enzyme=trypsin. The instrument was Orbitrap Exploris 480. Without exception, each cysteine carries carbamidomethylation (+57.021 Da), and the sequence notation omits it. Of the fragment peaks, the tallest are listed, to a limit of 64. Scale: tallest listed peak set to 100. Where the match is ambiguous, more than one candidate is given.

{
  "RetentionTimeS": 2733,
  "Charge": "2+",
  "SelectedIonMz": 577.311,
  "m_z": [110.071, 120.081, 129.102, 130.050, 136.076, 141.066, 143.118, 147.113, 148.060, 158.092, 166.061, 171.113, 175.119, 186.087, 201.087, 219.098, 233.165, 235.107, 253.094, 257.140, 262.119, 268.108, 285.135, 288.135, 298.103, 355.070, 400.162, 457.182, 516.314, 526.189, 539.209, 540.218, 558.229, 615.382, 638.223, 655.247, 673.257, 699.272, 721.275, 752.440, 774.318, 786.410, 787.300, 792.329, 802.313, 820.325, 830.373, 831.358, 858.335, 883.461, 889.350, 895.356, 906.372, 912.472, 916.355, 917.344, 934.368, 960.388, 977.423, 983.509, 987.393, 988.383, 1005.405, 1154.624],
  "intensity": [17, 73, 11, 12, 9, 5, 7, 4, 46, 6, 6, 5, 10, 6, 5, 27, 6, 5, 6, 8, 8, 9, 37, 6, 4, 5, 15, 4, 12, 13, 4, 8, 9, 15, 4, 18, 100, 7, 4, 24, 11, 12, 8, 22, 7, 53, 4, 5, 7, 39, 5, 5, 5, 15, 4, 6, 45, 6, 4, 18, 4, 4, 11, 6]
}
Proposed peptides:
1. GLACHVIVER, fairly confident, 90%
Modifications: only the fixed ones | Monoisotopic mass: 1152.6074 Da | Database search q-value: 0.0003 | Observed mass: 1152.607 Da
Annotated peaks: {"110.071": "imm. H", "143.118": "a2", "158.092": "y1-17", "171.113": "b2", "175.119": "y1", "516.314": "y4", "615.382": "y5", "752.440": "y6", "912.472": "y7", "983.509": "y8"}